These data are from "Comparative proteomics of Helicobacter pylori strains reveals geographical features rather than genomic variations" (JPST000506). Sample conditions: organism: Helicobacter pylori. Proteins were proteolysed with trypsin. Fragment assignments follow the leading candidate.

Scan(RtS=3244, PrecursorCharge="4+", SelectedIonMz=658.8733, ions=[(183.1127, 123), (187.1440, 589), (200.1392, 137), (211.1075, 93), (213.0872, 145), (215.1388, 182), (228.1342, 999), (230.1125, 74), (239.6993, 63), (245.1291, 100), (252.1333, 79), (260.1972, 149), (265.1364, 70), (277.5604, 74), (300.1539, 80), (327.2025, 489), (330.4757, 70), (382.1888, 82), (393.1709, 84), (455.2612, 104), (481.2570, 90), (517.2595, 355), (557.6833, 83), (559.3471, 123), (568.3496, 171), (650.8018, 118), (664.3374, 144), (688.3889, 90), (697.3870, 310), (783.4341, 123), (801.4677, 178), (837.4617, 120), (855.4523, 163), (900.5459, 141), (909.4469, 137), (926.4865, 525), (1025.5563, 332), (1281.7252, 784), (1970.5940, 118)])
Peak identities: 187.1440 is y3^2, 215.1388 is int(TL), 228.1342 is b4^2, 230.1125 is int(TGA), 245.1291 is int(PF), 260.1972 is y2, 300.1539 is int(LEG), 327.2025 is int(VVQ), 382.1888 is int(PFH), 455.2612 is b4, 481.2570 is int(VPFH), 559.3471 is y5, 568.3496 is b5, 688.3889 is y6, 697.3870 is b6, 801.4677 is y7, 837.4617 is b8-H2O, 855.4523 is b8, 900.5459 is y8, 926.4865 is b9, 1025.5563 is b10, 1281.7252 is y11
Best candidate: [+57.0215]-KPATLETGAVVQVPFHVLEGEIIK [65%] or K[+57.0215]PATLETGAVVQVPFHVLEGEIIK [5%]
Same sequence; the site is what is uncertain.